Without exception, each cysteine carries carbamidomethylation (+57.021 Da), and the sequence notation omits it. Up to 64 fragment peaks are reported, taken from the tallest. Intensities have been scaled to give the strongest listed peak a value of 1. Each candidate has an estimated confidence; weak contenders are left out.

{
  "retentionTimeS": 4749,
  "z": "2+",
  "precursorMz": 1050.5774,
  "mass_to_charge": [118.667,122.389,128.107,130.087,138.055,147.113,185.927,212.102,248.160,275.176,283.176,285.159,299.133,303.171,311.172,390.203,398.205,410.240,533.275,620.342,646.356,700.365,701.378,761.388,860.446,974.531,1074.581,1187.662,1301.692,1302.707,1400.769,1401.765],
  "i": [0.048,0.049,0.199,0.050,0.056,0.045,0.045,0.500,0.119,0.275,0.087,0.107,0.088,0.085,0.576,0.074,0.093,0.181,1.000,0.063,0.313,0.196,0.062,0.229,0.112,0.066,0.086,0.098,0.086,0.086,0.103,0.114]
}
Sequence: [Acetyl]-IFSPNVVNLTLVDLPGMTK
Estimated probability: 85%
Chemical formula: C96H158N22O28S
Mass error: +3.1 ppm
Matched intensity: 91%
Backbone bonds with an ion: 12 of 18
Precursor neutral mass: 2099.140 Da
Fragment annotation: 533.275 y5; 311.172 int(PNV); 212.102 int(PN); 646.356 y6; 275.176 a2; 761.388 y7; 128.107 a1; 700.365 b6; 410.240 int(PNVV); 248.160 y2; 1401.765 y13 isotope; 860.446 y8; 285.159 b2-H2O; 1400.769 y13; 1187.662 y11; 398.205 int(SPNV); 299.133 int(SPN); 1074.581 y10; 1302.707 y12 isotope; 1301.692 y12; 303.171 b2; 390.203 b3; 130.087 y1-NH3; 147.113 y1

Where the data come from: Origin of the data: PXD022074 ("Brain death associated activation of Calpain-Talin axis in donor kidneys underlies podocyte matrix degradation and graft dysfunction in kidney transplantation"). The sample was obtained from Homo sapiens. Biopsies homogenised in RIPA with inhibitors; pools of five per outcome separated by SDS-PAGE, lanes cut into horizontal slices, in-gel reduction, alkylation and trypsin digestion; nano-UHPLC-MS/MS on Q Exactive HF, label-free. Peptides were produced with trypsin as the protease. Measured on Q Exactive HF.